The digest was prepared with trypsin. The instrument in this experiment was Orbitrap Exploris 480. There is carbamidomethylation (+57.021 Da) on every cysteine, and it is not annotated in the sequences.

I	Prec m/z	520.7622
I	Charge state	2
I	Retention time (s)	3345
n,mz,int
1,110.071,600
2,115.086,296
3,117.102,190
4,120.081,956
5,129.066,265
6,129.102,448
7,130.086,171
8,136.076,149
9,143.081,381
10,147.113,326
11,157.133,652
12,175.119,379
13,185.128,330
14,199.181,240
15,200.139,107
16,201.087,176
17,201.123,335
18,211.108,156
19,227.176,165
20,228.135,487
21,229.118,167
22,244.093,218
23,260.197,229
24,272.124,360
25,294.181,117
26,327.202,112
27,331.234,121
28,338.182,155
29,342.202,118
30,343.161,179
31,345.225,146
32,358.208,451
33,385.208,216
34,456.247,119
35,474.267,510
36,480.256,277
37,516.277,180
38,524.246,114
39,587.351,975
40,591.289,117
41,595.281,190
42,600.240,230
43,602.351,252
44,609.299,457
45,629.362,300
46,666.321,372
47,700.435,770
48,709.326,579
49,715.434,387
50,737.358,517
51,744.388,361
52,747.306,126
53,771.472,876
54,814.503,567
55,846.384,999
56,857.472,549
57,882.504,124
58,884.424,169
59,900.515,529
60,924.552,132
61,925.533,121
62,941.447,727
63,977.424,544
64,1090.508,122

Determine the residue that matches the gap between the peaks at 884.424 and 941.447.
Peak-to-peak difference 57.023; matches glycine (G), residue mass 57.021.

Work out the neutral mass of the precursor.
Computed: 1039.510 Da. Method: (m/z − 1.00728) × 2.

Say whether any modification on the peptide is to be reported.
Modifications to report: none.

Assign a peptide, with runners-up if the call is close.
VGFANFTER
Certainty: 99%

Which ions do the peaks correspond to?
120.081  F immonium
129.102  a_2
175.119  y_1
666.321  y_5
737.358  b_7
884.424  y_7
941.447  y_8
Likely co-fragmented peptide: AILDIGTPNK, charge 2, m/z 521.30; its peaks: y_1 147.113, b_2 185.128, y_3 358.208, y_5 516.277, y_6 629.362, y_7 744.388, y_8 857.472